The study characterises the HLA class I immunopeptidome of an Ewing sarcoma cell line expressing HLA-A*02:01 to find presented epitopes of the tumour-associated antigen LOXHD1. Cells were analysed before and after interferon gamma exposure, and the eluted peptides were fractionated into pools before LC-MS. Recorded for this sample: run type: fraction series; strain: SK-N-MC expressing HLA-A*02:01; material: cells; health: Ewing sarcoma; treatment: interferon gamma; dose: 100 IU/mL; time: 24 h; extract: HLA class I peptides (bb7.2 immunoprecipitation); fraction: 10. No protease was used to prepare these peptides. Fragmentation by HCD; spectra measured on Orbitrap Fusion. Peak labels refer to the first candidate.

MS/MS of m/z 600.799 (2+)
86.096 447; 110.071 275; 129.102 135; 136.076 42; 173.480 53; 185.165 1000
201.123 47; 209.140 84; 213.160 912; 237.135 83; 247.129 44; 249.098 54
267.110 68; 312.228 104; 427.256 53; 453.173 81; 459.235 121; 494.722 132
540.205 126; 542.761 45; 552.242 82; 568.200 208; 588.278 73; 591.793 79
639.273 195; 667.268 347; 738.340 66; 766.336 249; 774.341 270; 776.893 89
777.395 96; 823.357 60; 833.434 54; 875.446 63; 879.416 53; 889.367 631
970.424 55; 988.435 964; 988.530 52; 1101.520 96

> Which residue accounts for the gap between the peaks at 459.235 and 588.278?
Between the peaks lies a gap of 129.043, matching glutamate (E), for which the residue mass is 129.043.

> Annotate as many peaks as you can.
459.235 -> y_4, 588.278 -> y_5 +E, 774.341 -> y_7 +GE, 889.367 -> y_8 +D, 988.435 -> y_9 +V, 494.722 -> y_9 2+, 1101.520 -> y_10 +L, 213.160 -> b_2 +VL, 312.228 -> b_3 +V, 427.256 -> b_4 +D, 879.416 -> b_8, 970.424 -> y_9-H2O, 185.165 -> a_2, 591.793 -> prec-H2O 2+, 209.140 -> internal-HV-CO, 237.135 -> internal-HV, 249.098 -> internal-EH-H2O, 267.110 -> internal-EH, 453.173 -> internal-GEEH, 86.096 -> imm L/I, 110.071 -> imm H

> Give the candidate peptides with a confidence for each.
VLVDGEEHVGF
Posterior probability: 0.99

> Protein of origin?
Endoplasmic reticulum membrane protein complex subunit 7 (EMC7, Q9NPA0), residues 67 to 77.

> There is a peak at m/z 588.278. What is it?
Peak at m/z 588.278, assigned y_5: the last 5 residues (EHVGF), charge 1+.